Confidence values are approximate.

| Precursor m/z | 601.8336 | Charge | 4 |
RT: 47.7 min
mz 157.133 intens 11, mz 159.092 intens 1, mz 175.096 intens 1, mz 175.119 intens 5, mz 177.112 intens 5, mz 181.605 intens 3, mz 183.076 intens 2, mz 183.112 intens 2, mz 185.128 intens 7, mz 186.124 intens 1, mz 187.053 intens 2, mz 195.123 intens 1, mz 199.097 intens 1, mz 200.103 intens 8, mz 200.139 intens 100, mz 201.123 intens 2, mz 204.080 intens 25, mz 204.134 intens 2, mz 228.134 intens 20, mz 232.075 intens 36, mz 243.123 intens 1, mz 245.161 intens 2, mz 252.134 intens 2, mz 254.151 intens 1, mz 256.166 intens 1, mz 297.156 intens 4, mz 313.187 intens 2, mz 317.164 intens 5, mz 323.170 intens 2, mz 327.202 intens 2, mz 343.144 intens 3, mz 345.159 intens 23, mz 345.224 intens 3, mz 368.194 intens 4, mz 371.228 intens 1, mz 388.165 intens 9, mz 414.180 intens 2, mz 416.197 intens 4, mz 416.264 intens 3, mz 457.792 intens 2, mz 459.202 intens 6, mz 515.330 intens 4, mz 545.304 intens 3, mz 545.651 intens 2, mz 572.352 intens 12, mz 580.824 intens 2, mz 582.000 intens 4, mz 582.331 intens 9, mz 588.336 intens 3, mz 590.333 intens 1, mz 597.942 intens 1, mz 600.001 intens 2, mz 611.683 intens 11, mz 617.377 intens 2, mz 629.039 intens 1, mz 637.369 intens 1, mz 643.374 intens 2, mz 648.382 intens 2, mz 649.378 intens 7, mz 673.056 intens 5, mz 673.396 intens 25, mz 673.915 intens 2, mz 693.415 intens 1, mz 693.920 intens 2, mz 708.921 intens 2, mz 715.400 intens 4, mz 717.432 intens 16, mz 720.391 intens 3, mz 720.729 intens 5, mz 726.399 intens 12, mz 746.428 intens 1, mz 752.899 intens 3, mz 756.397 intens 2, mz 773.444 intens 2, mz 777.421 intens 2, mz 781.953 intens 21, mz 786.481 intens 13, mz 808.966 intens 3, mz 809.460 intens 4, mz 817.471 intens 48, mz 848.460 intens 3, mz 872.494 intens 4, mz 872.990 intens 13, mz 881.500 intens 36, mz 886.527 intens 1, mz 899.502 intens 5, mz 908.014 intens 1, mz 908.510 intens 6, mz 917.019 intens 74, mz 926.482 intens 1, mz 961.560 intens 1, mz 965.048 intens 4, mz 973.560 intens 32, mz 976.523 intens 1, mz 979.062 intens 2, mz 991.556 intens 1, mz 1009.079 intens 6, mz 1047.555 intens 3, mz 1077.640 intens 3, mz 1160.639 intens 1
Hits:
1) [Carbamidomethyl]-GLC[Carbamidomethyl]AIAQAESLRYKLTGGLAVR (65%)
Fragment ions: int AI-CO at 157.133 | y1 at 175.119 | int SL-H2O at 183.112 | int AI at 185.128 | int AQ at 200.103 | a2 at 200.139 | int SL at 201.123 | int C[Carbamidomethyl]A-CO at 204.080 | b2 at 228.134 | int C[Carbamidomethyl]A at 232.075 | int AIA at 256.166 | int IAQ at 313.187 | int LC[Carbamidomethyl]A at 345.159 | y3 at 345.224 | b3 at 388.165 | int C[Carbamidomethyl]AIA at 416.197 | y9²⁺ at 457.792 | b4 at 459.202 | y5 at 515.330 | y6 at 572.352 | y17³⁺ at 611.683 | y11²⁺ at 617.377 | y18³⁺ at 649.378 | y19³⁺ at 673.056 | y7 at 673.396 | y12²⁺ at 673.915 | y13-NH3²⁺ at 708.921 | y13²⁺ at 717.432 | y20³⁺ at 726.399 | y14-NH3²⁺ at 773.444 | y14²⁺ at 781.953 | y8 at 786.481 | y15-NH3²⁺ at 808.966 | y15²⁺ at 817.471 | y16-H2O²⁺ at 872.494 | y16-NH3²⁺ at 872.990 | y16²⁺ at 881.500 | y17-H2O²⁺ at 908.014 | y17-NH3²⁺ at 908.510 | y17²⁺ at 917.019 | y18-NH3²⁺ at 965.048 | y18²⁺ at 973.560 | y19²⁺ at 1009.079 | y10 at 1077.640

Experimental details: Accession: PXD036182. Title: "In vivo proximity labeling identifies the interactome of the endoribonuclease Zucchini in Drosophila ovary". The sample comes from Drosophila melanogaster. Experimental condition: material: ovary; extract: streptavidin-enriched biotinylated peptides. Protease for the digest: trypsin. MS/MS on Orbitrap Eclipse, fragmentation by HCD.